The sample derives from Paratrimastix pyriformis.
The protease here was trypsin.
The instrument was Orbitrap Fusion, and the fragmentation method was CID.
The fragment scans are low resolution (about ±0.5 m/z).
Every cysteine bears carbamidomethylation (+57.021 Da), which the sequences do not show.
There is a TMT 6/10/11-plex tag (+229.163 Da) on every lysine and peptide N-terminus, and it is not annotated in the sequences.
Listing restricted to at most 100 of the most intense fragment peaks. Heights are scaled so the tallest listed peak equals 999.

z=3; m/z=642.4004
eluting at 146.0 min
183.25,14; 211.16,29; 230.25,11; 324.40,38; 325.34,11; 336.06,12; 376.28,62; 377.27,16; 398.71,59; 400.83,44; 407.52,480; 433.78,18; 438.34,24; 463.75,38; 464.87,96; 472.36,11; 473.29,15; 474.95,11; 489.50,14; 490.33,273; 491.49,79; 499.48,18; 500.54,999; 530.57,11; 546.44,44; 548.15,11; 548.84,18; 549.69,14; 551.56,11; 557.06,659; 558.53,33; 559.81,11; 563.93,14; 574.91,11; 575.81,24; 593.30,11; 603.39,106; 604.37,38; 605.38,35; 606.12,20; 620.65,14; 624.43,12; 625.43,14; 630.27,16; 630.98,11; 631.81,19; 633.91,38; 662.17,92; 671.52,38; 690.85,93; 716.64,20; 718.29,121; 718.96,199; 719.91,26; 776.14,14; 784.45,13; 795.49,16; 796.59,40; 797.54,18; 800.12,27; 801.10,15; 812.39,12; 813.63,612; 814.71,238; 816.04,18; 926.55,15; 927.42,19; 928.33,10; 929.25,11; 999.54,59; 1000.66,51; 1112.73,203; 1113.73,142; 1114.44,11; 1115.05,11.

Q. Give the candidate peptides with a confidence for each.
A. AGSLLEQALPLINK
Match confidence: secure, 99%
Alternative assignments: n/a

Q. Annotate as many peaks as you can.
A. {"376.28": "y1", "377.27": "y1 M+1", "407.52": "y5^2", "463.75": "y6^2", "464.87": "b7^2", "490.33": "y2", "500.54": "b8^2", "557.06": "b9^2", "558.53": "b4", "603.39": "y3", "604.37": "y3 M+1", "662.17": "b11^2", "671.52": "b5", "716.64": "y4", "718.29": "b12^2", "796.59": "y5-NH3", "797.54": "y5-NH3 M+1", "813.63": "y5", "814.71": "y5 M+1", "999.54": "b8", "1112.73": "b9", "1113.73": "b9 M+1"}

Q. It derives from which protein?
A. T-complex protein 1 subunit epsilon (PAPYR_797, A0ABQ8UUH6), residues 113 to 126.

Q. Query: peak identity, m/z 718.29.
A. The ion b12^2 gives the peak at m/z 718.29; it corresponds to the first 12 residues (AGSLLEQALPLI), charge 2+.